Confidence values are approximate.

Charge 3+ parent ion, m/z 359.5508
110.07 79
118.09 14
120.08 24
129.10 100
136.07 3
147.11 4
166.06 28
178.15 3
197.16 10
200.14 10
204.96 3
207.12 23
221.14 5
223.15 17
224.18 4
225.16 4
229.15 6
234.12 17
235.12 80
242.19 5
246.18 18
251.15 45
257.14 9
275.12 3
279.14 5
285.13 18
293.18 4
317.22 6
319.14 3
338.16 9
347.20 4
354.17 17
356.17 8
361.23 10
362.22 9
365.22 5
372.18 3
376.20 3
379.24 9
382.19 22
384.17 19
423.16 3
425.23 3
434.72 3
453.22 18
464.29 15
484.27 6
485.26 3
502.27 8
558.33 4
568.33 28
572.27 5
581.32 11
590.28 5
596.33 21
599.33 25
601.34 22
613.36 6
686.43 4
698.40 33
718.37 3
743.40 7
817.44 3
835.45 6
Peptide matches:
1. KLHPHFAKV	0.99
Mods: none | Theoretical neutral mass: 1075.6291 Da | Intensity explained: 41% | Protein match: Hexokinase-2 (HK2, P52789) | Neutral mass: 1075.631 Da | Stretches of unproven order: K1-L2
Ions assigned: 110.07 imm H, 698.40 y6, 120.08 imm F, 601.34 y5, 382.19 internal-PHF, 596.33 b5-NH3, 246.18 y2, 453.22 internal-PHFA, 464.29 y4, 118.09 y1, 581.32 internal-PHFAK, 361.23 b3-H2O, 379.24 b3, 362.22 b3-NH3, 356.17 internal-HFA, 743.40 b6-NH3, 835.45 y7, 613.36 b5, 317.22 y3, 484.27 internal-HFAK, 229.15 y2-NH3, 242.19 b2, 347.20 internal-FAK, 224.18 b2-H2O, 225.16 b2-NH3, 485.26 internal-LHPH, 372.18 internal-HPH

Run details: Recorded for this sample: organism: Homo sapiens infected with Mycobacterium bovis BCG; strain: THP-1; material: macrophage-like cells (PMA-differentiated); treatment: infection with BCG-GFP; extract: HLA class I-bound peptides (W6/32 immunoprecipitation); fraction: pooled odd HPLC fractions. No protease was used to prepare these peptides. The mass spectrometer used for acquisition was Orbitrap Fusion Lumos.